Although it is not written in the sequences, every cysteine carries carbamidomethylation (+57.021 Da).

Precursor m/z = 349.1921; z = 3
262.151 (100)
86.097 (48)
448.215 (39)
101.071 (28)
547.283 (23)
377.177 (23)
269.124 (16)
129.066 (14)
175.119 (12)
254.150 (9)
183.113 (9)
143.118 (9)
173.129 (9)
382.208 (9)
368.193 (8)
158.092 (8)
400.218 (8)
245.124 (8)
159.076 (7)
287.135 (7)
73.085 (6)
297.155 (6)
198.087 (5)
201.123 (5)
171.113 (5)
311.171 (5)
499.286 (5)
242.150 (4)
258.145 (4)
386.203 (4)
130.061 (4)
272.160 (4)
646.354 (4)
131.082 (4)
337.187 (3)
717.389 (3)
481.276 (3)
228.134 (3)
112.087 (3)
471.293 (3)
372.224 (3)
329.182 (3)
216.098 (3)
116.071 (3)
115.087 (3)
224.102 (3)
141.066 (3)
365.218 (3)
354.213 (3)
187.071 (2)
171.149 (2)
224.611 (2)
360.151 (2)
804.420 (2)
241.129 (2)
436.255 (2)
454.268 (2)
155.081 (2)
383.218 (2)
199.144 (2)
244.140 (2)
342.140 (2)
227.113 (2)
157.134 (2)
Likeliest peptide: GALSAVVADSR (99%)
Mods: none
Formula: C43H76N14O16
Theoretical neutral mass: 1044.5564 Da
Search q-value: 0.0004
Precursor neutral mass: 1044.554 Da
Peak annotations:
262.151 (100) y2
86.097 (48) immonium L/I
448.215 (39) y4
101.071 (28) a2
547.283 (23) y5
377.177 (23) y3
269.124 (16) unassigned
129.066 (14) b2
175.119 (12) y1
254.150 (9) ALS-H2O internal
183.113 (9) LS-H2O internal
143.118 (9) AV-CO internal
173.129 (9) LS-CO internal
382.208 (9) b5-H2O
368.193 (8) unassigned
158.092 (8) y1-NH3
400.218 (8) b5
245.124 (8) y2-NH3
159.076 (7) SA internal
287.135 (7) unassigned
73.085 (6) unassigned
297.155 (6) unassigned
198.087 (5) unassigned
201.123 (5) LS internal
171.113 (5) AV internal
311.171 (5) b4-H2O
499.286 (5) b6
242.150 (4) b3
258.145 (4) SAV internal
386.203 (4) unassigned
130.061 (4) unassigned
272.160 (4) ALS internal
646.354 (4) y6
131.082 (4) SA-CO internal
337.187 (3) unassigned
717.389 (3) y7
481.276 (3) b6-H2O
228.134 (3) unassigned
112.087 (3) immonium R-NH3
471.293 (3) a6
372.224 (3) a5
329.182 (3) b4
216.098 (3) y4-NH3++
116.071 (3) unassigned
115.087 (3) unassigned
224.102 (3) unassigned
141.066 (3) SA-H2O internal
365.218 (3) unassigned
354.213 (3) unassigned
187.071 (2) AD internal
171.149 (2) VV-CO internal
224.611 (2) y4++
360.151 (2) y3-NH3
804.420 (2) y8
241.129 (2) unassigned
436.255 (2) unassigned
454.268 (2) unassigned
155.081 (2) unassigned
383.218 (2) unassigned
199.144 (2) VV internal
244.140 (2) y2-H2O
342.140 (2) unassigned
227.113 (2) unassigned
157.134 (2) unassigned

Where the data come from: Sample details: method: data-dependent acquisition. The peptides result from digestion with trypsin. The method of fragmentation was HCD.